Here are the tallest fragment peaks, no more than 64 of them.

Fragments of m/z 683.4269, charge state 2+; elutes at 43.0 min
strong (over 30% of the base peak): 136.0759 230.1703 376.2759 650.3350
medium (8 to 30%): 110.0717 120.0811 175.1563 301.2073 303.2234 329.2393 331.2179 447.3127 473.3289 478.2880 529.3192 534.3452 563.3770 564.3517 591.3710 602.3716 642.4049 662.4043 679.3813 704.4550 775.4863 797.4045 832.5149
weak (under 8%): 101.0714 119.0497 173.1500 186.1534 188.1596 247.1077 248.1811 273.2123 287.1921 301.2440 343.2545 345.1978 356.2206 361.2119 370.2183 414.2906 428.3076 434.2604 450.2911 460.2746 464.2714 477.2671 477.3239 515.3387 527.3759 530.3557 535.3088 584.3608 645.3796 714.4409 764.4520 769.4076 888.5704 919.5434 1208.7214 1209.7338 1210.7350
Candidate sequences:
- [+229.1629]-TFLLQSAK[+229.1629] (0.99)
Modifications: a TMT 6/10/11-plex tag on the N-terminus and a TMT 6/10/11-plex tag on K8
Backbone bonds with an ion: 7 of 7
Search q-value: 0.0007
Labelled peaks:
m/z 101.0714: immonium Q
m/z 120.0811: immonium F
m/z 230.1703: intact tag
m/z 303.2234: a1
m/z 331.2179: b1
m/z 376.2759: y1
m/z 447.3127: y2
m/z 450.2911: a2
m/z 460.2746: b2-H2O
m/z 478.2880: b2
m/z 534.3452: y3
m/z 563.3770: a3
m/z 591.3710: b3
m/z 645.3796: y4-NH3
m/z 662.4043: y4
m/z 704.4550: b4
m/z 775.4863: y5
m/z 832.5149: b5
m/z 888.5704: y6
m/z 919.5434: b6

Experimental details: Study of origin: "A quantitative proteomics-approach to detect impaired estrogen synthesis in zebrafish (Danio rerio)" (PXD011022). The sample analysed here came from Danio rerio. Recorded for this sample: material: testis; time: 21 days exposure. Enzyme used for proteolysis: trypsin. Note that the instrument was Q Exactive.